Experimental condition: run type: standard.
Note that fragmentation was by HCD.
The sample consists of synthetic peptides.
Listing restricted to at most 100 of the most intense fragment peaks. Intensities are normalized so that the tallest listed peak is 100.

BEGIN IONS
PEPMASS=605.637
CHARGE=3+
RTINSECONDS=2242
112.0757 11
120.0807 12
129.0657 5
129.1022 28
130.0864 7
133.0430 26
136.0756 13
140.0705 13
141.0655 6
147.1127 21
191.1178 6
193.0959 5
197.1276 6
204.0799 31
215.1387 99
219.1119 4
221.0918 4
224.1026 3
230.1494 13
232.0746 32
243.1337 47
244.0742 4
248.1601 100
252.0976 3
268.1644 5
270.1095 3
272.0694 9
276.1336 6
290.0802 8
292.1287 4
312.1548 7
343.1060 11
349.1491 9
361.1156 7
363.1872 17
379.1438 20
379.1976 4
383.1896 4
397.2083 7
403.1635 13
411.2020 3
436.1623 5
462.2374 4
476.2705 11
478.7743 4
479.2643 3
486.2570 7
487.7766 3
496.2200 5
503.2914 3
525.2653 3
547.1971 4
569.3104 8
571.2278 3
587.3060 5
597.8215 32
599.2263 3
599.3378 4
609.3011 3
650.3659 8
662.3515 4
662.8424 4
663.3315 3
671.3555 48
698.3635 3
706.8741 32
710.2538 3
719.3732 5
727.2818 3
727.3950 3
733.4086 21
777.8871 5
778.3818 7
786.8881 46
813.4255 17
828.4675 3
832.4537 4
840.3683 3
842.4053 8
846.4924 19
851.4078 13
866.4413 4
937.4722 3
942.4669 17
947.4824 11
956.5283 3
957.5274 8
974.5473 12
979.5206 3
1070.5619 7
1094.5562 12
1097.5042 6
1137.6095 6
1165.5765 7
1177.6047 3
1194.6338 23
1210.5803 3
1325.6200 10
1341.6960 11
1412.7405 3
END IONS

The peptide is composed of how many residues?
15 residues.

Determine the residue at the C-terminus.
Lysine (K)

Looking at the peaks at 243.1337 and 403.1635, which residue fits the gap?
The distance between the peaks is 160.0298, which fits the residue mass of cysteine (C) with carbamidomethylation, 160.0306.

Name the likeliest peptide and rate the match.
LEC(+57.02)AFGYQLKEIDTK, probability 99%

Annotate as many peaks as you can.
120.0807 imm(F)
129.1022 y1-H2O
130.0864 y1-NH3
133.0430 imm(C(cam))
136.0756 imm(Y)
147.1127 y1
191.1178 AF-CO internal
193.0959 GY-CO internal
204.0799 C(+57.02)A-CO internal
215.1387 a2
219.1119 AF internal
221.0918 GY internal
230.1494 y2-H2O
232.0746 C(+57.02)A internal
243.1337 b2
248.1601 y2
272.0694 EC(+57.02)-H2O internal
276.1336 AFG internal
290.0802 EC(+57.02) internal
292.1287 YQ internal
343.1060 EC(+57.02)A-H2O internal
349.1491 GYQ internal
361.1156 EC(+57.02)A internal
363.1872 y3
379.1438 C(+57.02)AF internal
403.1635 b3
436.1623 C(+57.02)AFG internal
462.2374 GYQL internal
476.2705 y4
478.7743 y8-H2O 2+
479.2643 y8-NH3 2+
486.2570 KEID internal
487.7766 y8 2+
496.2200 FGYQ internal
569.3104 y9 2+
587.3060 y5-H2O
597.8215 y10 2+
662.3515 y11-H2O 2+
662.8424 y11-NH3 2+
671.3555 y11 2+
698.3635 y12-NH3 2+
706.8741 y12 2+
733.4086 y6
777.8871 y13-H2O 2+
778.3818 y13-NH3 2+
786.8881 y13 2+
842.4053 y14-H2O 2+
846.4924 y7
851.4078 y14 2+
957.5274 y8-NH3
974.5473 y8
1137.6095 y9
1177.6047 y10-NH3
1194.6338 y10
1210.5803 b10
1341.6960 y11
1412.7405 y12

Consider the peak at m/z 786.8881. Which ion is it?
m/z 786.8881 represents y13 2+, namely the last 13 residues (CAFGYQLKEIDTK), charge 2+.

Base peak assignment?
The signal at m/z 248.1601 is annotated y2: the last 2 residues (TK), charge 1+.

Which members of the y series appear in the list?
y1, y2, y3, y4, y6, y7, y8, y9, y10, y11, y12, y13 and y14.